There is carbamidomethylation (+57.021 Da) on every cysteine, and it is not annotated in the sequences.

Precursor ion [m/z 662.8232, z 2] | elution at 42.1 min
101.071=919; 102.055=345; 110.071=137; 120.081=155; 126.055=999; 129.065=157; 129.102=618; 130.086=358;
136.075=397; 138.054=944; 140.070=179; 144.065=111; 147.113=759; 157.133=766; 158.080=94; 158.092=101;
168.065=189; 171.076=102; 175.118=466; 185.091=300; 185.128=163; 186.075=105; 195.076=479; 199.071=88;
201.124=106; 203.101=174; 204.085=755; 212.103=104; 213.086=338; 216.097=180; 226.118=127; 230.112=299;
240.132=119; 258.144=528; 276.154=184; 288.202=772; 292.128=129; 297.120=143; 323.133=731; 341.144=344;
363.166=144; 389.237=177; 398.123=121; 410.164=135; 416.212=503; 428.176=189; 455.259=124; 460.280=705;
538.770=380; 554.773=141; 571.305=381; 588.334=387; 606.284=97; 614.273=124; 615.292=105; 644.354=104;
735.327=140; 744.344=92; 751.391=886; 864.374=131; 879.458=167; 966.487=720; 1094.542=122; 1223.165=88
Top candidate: ETQSQYQALEK
ID confidence: secure, 99%
Matched intensity: 46%
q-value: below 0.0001
From protein: Neurabin-1 (Ppp1r9a, H3BJD6)
Location: 753-763
Organism: Mus musculus
Order not shown by the fragments: E1-T2
Assignments:
101.07  imm(Q)
751.39  y6
147.11  y1
966.49  y8
460.28  y4
129.10  y1-H2O
258.14  y2-H2O
136.08  imm(Y)
588.33  y5
571.31  y5-NH3
538.77  y9-H2O^2+
130.09  y1-NH3
102.06  a1
341.14  b3-H2O
213.09  b2-H2O
428.18  b4-H2O
276.15  y2
389.24  y3
203.10  a2
879.46  y7
363.17  internal-YQA
1094.54  y9

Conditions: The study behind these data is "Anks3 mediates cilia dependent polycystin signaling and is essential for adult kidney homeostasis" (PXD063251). Material from Mus musculus was analysed. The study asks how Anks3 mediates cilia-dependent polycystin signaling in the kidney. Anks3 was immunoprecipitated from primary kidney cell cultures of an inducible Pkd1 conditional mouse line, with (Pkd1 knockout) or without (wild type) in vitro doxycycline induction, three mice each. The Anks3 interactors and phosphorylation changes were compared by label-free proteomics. Anti-Anks3 immunoprecipitation with Protein G magnetic beads; SDS-PAGE, 75 kDa band excised, in-gel reduction, alkylation and trypsin digestion; nanoACQUITY C18 nanoLC, Orbitrap HCD MS/MS, label-free quantitation, triplicate injections. Recorded for this sample: strain: Pkd1 flox/flox; Pax8rtTA; TetOCre; material: primary kidney cell culture; extract: anti-Anks3 immunoprecipitate, 75 kDa gel band. Proteolysis was carried out with trypsin. Analysis was carried out on Q Exactive Plus.